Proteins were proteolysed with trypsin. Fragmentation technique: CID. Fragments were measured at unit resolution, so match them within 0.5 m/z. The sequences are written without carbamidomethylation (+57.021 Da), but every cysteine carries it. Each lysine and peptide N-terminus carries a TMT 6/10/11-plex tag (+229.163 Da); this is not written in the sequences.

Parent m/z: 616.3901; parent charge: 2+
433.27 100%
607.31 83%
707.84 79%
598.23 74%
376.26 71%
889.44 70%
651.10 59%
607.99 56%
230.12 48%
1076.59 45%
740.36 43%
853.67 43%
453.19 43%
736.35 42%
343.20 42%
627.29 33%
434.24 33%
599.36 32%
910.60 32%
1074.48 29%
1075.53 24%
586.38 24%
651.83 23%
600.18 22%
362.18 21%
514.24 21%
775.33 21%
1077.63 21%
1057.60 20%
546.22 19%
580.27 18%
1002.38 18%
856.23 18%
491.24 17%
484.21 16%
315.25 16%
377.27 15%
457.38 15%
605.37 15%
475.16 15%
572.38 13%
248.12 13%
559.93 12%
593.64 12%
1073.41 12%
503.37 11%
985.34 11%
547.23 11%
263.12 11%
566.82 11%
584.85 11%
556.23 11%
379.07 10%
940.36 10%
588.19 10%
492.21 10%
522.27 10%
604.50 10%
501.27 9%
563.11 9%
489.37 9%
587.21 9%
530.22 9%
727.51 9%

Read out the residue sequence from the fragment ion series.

Precursor m/z = 616.3901, charge = 2+, neutral mass = 1230.766 Da.

For the y series, read from the C-terminus and start from water plus a proton (19.018):
y 379.07: +360.05 = unidentified residues
y 605.37: +226.30 = a gap that could be E + P, or L/I + L/I
y 775.33: +169.96 = a gap that could be A + V, or G + L/I
y 889.44: +114.11 = N
From: last y ion; to: whole peptide (MH+); difference: 342.33 = L/I with the terminal +229.16

Start at 1.007 (a proton) and follow the b series from the N-terminus:
b1 343.20: +342.19 = L/I with the terminal +229.16
b2 457.38: +114.18 = N
b3 514.24: +56.86 = G
b4 627.29: +113.05 = L/I
b5 740.36: +113.07 = L/I
b6 853.67: +113.31 = L/I
b7 910.60: +56.93 = G
b8 1057.60: +147.00 = F
Step from the final b ion to the whole peptide (MH+ - H2O): 156.16 = R

The sequence assigned to this spectrum is INGILLGFR, and its computed mass is 1230.765 Da. The mass differences alone cannot distinguish L from I.

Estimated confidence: 0.99
Labelled peaks: 607.31: precursor-H2O²⁺, 889.44: y8, 740.36: b5, 853.67: b6, 343.20: b1, 627.29: b4, 910.60: b7, 362.18: y3-NH3, 514.24: b3, 775.33: y7, 1057.60: b8, 315.25: a1, 457.38: b2, 605.37: y5, 475.16: y4-NH3, 379.07: y3